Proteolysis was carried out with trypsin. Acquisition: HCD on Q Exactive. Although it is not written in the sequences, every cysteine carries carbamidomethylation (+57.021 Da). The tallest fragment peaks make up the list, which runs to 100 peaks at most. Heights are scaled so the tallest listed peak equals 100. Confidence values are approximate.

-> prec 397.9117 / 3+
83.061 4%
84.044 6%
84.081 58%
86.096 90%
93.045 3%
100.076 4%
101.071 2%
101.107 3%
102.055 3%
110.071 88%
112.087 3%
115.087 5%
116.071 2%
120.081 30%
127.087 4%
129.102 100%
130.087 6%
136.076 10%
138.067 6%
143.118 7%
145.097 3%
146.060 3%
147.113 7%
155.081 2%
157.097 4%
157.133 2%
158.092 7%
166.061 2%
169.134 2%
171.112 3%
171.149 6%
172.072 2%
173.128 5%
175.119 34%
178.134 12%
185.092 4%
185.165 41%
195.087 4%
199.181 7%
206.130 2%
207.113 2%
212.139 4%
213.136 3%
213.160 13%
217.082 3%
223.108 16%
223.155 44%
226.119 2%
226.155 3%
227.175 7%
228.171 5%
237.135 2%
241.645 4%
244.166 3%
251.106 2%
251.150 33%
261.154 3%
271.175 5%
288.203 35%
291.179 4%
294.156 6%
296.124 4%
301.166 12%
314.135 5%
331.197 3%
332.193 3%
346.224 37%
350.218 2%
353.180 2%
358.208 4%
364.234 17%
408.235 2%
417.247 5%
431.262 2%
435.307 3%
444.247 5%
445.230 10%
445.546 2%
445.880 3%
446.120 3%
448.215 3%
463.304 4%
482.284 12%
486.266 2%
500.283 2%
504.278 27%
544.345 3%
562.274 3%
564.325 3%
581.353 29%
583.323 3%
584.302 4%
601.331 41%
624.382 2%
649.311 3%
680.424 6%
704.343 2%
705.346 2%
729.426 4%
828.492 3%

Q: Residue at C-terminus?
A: Arginine (R).

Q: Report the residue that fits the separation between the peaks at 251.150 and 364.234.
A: Gap: 113.084 | Match: leucine or isoleucine (L/I) | Residue mass: 113.084

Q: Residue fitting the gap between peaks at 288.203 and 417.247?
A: The two peaks differ by 129.044; this matches glutamate (E), residue mass 129.043.

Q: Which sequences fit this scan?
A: {"HILVKPSEIR": 0.99}

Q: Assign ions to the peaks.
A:
imm. E-H2O: 84.044
imm. K-NH3: 84.081
imm. L/I: 86.096
imm. K: 101.107
imm. E: 102.055
imm. H: 110.071
imm. R-NH3: 112.087
int(PS-CO): 157.097
y1-NH3: 158.092
y1: 175.119
int(PS): 185.092
int(LV-CO): 185.165
int(IL-CO): 199.181
int(LV): 213.160
int(SE): 217.082
a2: 223.155
int(KP): 226.155
int(IL): 227.175
int(VK): 228.171
b2: 251.150
y2-NH3: 271.175
y2: 288.203
int(PSE-H2O): 296.124
y5^2+: 301.166
int(PSE): 314.135
b3-H2O: 346.224
b3: 364.234
y3: 417.247
a4: 435.307
b4: 463.304
y4-H2O: 486.266
y4: 504.278
y5-H2O: 583.323
y5-NH3: 584.302
y5: 601.331
y6: 729.426
y7: 828.492